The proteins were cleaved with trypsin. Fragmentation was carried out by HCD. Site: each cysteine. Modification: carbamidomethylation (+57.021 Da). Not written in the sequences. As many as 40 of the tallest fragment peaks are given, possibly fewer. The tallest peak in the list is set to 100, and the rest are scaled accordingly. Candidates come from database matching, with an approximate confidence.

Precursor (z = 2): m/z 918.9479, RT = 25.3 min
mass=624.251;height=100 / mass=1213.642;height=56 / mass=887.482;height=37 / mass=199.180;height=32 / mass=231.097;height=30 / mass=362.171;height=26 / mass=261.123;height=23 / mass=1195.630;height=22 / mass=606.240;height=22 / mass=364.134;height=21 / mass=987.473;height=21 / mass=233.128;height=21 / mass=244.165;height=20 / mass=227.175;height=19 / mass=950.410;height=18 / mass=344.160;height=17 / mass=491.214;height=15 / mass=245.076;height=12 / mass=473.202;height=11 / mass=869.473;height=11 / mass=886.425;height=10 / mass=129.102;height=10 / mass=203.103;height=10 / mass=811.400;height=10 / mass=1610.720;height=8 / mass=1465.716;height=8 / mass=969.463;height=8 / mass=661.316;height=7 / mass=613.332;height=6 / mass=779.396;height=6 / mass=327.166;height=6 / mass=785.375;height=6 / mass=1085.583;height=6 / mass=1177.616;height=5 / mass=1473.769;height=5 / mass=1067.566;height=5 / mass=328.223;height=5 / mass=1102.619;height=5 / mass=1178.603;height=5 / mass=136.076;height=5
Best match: IITTGDKGTPTQPYTED (very likely, 90%)
Chemical formula: C79H125N19O31; Calculated mass: 1835.8789 Da; Backbone bonds with an ion: 6 of 16; Measured neutral mass: 1835.881 Da; Termini: one end was not made by the enzyme
Peaks accounted for: 364.134 [y3] | 624.251 [y5] | 950.410 [y8] | 1610.720 [y15] | 227.175 [b2] | 328.223 [b3] | 887.482 [b9] | 1085.583 [b11] | 1213.642 [b12] | 1473.769 [b14] | 245.076 [y2-H2O] | 606.240 [y5-H2O] | 869.473 [b9-H2O] | 1067.566 [b11-H2O] | 1195.630 [b12-H2O] | 779.396 [b15-NH3++] | 199.180 [a2] | 203.103 [int. TT] | 231.097 [int. TE] | 233.128 [int. PY-CO] | 261.123 [int. PY] | 327.166 [int. PTQ] | 344.160 [int. PYT-H2O] | 362.171 [int. PYT] | 491.214 [int. PYTE] | 136.076 [Y immonium]